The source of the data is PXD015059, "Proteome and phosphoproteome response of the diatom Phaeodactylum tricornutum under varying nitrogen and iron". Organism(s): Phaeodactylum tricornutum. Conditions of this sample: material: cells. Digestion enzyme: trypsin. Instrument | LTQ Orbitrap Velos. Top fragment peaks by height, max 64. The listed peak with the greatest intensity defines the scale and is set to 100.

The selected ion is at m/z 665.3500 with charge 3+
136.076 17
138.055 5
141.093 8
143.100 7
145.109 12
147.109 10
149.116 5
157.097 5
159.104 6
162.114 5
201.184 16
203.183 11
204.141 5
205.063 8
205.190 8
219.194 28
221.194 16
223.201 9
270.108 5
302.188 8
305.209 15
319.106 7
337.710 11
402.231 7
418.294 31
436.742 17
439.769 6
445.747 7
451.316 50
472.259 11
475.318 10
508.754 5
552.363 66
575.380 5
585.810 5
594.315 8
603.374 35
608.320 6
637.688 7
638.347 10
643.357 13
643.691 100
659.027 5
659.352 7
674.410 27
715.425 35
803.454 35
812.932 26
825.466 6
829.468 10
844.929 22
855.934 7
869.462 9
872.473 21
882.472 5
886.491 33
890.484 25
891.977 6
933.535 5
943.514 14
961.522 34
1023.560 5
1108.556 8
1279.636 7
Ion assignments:
y1	451.316
y2	552.363
y3	715.425
y4	829.468
y5	886.491
b1	418.294
b2	475.318
b3	603.374
b4	674.410
b5	803.454
b6	890.484
b7	961.522
b8	1108.556
y5-NH3	869.462
y6-NH3²⁺	508.754
b6-H2O	872.473
b7-H2O	943.514
a3	575.380
p-H2O³⁺	659.352
int M[Oxidation]G	205.063
int M[Oxidation]GN	319.106
Imm-Y	136.076
whole tag	305.209
Suggested sequence: [iTRAQ8plex]-LGQAESAM[Oxidation]GNYTK[iTRAQ8plex]
Confidence: almost certain
Theoretical neutral mass: 1993.0400 Da; Matched intensity: 52%; Source protein: Activator of Hsp90 ATPase AHSA1-like N-terminal domain-containing protein (PHATRDRAFT_47589, B7G468); Protein positions: 114-126; Neutral mass: 1993.028 Da